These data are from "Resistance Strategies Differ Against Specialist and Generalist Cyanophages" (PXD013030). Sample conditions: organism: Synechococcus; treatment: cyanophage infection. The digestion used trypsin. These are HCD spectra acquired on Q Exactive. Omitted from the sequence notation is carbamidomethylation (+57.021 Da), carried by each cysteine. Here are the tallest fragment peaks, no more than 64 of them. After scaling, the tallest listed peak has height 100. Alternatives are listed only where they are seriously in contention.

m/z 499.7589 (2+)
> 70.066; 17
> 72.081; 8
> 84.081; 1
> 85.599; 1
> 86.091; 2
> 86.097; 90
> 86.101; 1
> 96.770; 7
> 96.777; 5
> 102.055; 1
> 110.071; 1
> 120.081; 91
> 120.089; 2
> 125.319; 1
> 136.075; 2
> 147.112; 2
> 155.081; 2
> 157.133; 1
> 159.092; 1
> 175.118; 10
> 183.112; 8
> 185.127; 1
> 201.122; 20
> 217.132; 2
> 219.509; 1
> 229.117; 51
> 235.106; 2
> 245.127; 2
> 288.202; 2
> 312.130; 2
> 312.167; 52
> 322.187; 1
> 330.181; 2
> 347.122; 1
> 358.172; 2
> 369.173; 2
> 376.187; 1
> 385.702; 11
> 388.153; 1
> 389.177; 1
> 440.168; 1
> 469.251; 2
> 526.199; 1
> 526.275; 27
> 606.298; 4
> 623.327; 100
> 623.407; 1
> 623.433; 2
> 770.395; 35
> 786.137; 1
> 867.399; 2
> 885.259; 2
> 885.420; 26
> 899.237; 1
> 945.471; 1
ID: IDFPGFFR
Assignment confidence: high, 99%
Modifications: none; Formula: C50H67N11O11; Theoretical neutral mass: 997.5022 Da; Error: +1.1 ppm; Intensity explained: 88%; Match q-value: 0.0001; Neutral mass: 997.503 Da; Residues the ladder does not order: none
Peak identities: P immonium at 70.066, L/I immonium at 86.097, F immonium at 120.081, int PG at 155.081, y1 at 175.118, a2 at 201.122, int FP-CO at 217.132, b2 at 229.117, int FP at 245.127, y5++ at 312.167, y2 at 322.187, b3-H2O at 358.172, b3 at 376.187, y6++ at 385.702, y3 at 469.251, y4 at 526.275, y5-NH3 at 606.298, y5 at 623.327, y6 at 770.395, y7 at 885.420